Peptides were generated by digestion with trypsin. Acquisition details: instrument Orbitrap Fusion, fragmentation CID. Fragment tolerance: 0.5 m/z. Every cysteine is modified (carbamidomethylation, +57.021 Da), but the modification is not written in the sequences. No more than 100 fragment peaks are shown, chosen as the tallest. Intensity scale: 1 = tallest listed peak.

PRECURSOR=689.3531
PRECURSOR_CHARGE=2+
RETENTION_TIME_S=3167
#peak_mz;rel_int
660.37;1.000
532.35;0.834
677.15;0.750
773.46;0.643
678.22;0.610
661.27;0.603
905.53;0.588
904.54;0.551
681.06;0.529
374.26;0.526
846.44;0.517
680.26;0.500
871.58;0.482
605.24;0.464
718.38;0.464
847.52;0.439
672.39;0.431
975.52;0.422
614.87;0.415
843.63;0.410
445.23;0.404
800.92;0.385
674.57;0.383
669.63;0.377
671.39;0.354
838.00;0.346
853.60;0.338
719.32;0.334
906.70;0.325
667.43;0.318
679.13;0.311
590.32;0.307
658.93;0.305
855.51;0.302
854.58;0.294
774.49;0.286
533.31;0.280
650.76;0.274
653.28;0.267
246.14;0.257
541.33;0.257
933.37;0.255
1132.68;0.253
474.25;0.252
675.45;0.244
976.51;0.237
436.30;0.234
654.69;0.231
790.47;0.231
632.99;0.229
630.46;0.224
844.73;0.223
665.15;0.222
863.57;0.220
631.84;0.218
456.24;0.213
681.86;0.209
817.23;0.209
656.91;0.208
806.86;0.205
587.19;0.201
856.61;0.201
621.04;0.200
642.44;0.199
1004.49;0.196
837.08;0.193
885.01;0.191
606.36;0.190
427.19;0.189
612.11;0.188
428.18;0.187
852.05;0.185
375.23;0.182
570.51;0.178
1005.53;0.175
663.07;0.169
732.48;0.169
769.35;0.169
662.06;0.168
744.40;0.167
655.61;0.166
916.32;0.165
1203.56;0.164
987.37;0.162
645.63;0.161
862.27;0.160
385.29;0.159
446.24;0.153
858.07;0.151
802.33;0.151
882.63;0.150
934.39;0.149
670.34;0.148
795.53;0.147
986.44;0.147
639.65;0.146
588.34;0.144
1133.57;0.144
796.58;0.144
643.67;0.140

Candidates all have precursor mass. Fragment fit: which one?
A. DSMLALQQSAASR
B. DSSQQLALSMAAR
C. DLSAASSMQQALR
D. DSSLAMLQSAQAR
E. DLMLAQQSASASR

The answer is D, DSSLAMLQSAQAR.

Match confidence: 99%
Fragment matches: 246.14 is y2 | 374.26 is y3 | 385.29 is b4-H2O | 445.23 is y4 | 456.24 is b5-H2O | 474.25 is b5 | 532.35 is y5 | 533.31 is y5+i | 587.19 is b6-H2O | 605.24 is b6 | 606.36 is b6+i | 631.84 is y12²⁺ | 660.37 is y6 | 680.26 is parent-H2O²⁺ | 718.38 is b7 | 773.46 is y7 | 774.49 is y7+i | 846.44 is b8 | 904.54 is y8 | 933.37 is b9 | 934.39 is b9+i | 975.52 is y9 | 976.51 is y9+i | 986.44 is b10-H2O | 1004.49 is b10 | 1132.68 is b11 | 1133.57 is b11+i | 1203.56 is b12